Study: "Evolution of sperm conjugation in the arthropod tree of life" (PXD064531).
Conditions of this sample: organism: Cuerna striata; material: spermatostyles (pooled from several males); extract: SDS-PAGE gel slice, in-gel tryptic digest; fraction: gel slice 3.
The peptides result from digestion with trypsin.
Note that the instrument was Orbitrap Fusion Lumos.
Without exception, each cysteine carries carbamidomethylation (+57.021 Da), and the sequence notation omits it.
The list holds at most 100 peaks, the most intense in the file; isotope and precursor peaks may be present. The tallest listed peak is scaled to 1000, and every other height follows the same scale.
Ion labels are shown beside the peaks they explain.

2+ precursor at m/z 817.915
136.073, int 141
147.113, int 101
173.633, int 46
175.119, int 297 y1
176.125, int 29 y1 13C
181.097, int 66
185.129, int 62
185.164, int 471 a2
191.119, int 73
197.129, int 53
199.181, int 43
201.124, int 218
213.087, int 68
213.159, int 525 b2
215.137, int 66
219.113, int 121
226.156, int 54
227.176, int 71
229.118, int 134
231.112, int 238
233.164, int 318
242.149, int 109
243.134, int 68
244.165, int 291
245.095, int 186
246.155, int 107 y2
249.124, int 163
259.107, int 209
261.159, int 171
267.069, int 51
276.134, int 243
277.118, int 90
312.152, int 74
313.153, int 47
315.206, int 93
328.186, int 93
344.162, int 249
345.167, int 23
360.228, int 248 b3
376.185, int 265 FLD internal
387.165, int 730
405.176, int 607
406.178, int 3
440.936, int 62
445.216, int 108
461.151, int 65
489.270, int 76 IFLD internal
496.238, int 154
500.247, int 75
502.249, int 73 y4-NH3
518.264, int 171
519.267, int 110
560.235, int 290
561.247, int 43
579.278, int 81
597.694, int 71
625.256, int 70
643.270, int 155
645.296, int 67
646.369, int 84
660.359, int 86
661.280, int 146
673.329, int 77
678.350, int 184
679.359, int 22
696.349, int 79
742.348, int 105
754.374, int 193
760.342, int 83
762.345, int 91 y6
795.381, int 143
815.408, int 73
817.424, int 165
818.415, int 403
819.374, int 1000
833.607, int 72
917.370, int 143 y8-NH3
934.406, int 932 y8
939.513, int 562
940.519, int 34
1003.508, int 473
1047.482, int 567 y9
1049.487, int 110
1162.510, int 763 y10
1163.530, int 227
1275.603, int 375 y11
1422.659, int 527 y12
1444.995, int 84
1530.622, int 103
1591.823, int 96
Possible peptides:
1. VIFLDIDGNECLAR (confidence 99%)
Modified residues: only the fixed ones; Calculated monoisotopic mass: 1633.8134 Da; Cleavages seen: 8 of 13; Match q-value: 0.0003; Protein: Adenylate kinase 8 (g.17933, A0A1B6FAH0); Observed mass: 1633.815 Da; Stretches of unproven order: V1-I2, D7-G8, N9-L12